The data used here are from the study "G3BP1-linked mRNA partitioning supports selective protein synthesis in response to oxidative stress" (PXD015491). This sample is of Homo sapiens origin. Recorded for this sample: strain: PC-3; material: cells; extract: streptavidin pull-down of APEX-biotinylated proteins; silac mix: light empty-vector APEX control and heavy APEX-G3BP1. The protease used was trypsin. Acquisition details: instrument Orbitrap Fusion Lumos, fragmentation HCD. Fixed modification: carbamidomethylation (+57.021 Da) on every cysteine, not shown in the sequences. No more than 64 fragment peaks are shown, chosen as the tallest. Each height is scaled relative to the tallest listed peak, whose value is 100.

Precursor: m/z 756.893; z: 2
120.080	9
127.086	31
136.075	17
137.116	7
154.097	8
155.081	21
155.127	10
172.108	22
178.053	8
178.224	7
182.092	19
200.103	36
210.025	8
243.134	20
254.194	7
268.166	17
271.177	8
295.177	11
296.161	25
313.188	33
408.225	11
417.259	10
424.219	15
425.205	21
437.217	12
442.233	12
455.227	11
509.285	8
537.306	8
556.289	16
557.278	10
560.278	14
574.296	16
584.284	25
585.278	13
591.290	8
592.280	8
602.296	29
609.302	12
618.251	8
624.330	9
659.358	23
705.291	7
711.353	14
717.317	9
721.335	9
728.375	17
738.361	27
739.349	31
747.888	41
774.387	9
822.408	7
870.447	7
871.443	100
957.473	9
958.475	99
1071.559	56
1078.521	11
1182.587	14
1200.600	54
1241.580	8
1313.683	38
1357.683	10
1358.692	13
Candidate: QAIELSPDNQYVK[+8.0142]
Chance of being right: 99%
Alternative assignments: nothing close
Modified residues: a heavy SILAC label on K13; Elemental formula: C60[13C]6H105N15[15N]2O23; Monoisotopic mass: 1511.7711 Da; Intensity explained: 62%; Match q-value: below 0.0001; Neutral mass: 1511.771 Da; Order not shown by the fragments: Q1-A2, N9-Q10
Annotation:
120.080	9 "?"
127.086	31 "?"
136.075	17 "Y immonium"
137.116	7 "y1-H2O"
154.097	8 "?"
155.081	21 "?"
155.127	10 "y1"
172.108	22 "a2"
178.053	8 "?"
178.224	7 "?"
182.092	19 "b2-H2O"
200.103	36 "b2"
210.025	8 "?"
243.134	20 "internal IE"
254.194	7 "y2"
268.166	17 "?"
271.177	8 "?"
295.177	11 "b3-H2O"
296.161	25 "b3-NH3"
313.188	33 "b3"
408.225	11 "?"
417.259	10 "y3"
424.219	15 "b4-H2O"
425.205	21 "b4-NH3"
437.217	12 "?"
442.233	12 "b4"
455.227	11 "?"
509.285	8 "?"
537.306	8 "b5-H2O"
556.289	16 "?"
557.278	10 "?"
560.278	14 "?"
574.296	16 "?"
584.284	25 "?"
585.278	13 "?"
591.290	8 "?"
592.280	8 "?"
602.296	29 "?"
609.302	12 "?"
618.251	8 "internal PDNQY"
624.330	9 "b6-H2O"
659.358	23 "y5"
705.291	7 "?"
711.353	14 "?"
717.317	9 "internal PDNQYV"
721.335	9 "?"
728.375	17 "?"
738.361	27 "?"
739.349	31 "?"
747.888	41 "precursor-H2O^2+"
774.387	9 "y6"
822.408	7 "?"
870.447	7 "?"
871.443	100 "y7"
957.473	9 "?"
958.475	99 "y8"
1071.559	56 "y9"
1078.521	11 "b10-H2O"
1182.587	14 "y10-H2O"
1200.600	54 "y10"
1241.580	8 "b11-H2O"
1313.683	38 "y11"
1357.683	10 "?"
1358.692	13 "?"